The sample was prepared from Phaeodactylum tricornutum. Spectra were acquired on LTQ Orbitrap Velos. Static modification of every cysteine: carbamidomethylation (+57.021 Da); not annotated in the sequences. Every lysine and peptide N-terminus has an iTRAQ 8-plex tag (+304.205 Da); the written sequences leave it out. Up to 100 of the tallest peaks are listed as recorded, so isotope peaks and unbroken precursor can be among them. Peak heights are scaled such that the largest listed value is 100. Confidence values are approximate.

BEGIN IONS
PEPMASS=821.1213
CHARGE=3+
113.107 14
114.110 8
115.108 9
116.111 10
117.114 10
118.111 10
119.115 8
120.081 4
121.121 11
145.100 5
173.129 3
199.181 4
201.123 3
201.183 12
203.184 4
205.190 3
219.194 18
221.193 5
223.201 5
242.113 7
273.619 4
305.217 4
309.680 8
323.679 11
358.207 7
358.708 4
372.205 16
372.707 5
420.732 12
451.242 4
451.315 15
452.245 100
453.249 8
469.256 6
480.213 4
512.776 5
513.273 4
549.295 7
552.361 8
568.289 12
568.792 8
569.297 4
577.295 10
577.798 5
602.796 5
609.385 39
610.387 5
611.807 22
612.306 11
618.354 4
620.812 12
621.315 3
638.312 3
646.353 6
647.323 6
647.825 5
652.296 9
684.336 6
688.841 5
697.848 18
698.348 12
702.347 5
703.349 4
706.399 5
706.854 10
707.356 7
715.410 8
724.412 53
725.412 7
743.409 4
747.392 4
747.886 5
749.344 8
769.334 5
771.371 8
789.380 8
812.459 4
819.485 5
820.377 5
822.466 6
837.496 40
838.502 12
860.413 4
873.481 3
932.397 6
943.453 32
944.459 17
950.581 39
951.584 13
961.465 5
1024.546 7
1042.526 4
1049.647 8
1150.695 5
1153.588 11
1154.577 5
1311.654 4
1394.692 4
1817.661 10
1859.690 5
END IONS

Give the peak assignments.
451.315 (y1) | 552.361 (y2) | 609.385 (y3) | 724.412 (y4) | 837.496 (y5) | 950.581 (y6) | 1049.647 (y7) | 1150.695 (y8) | 452.245 (b1) | 549.295 (b2) | 646.353 (b3) | 743.409 (b4) | 1024.546 (b7) | 1153.588 (b8) | 1311.654 (b10) | 706.399 (y4-18) | 819.485 (y5-18) | 1394.692 (b11-18) | 618.354 (a3) | 715.410 (a4) | 173.129 (internal TV-28) | 201.123 (internal TV) | 305.217 (intact tag) | 113.107 (reporter) | 114.110 (reporter) | 115.108 (reporter) | 116.111 (reporter) | 117.114 (reporter) | 118.111 (reporter) | 119.115 (reporter) | 121.121 (reporter) | 453.249 (b1 M+1) | 610.387 (y3 M+1) | 725.412 (y4 M+1) | 838.502 (y5 M+1) | 951.584 (y6 M+1) | 1154.577 (b8 M+1)

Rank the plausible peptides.
- M(ox)PPPPPSESATVLIDGTK, 0.99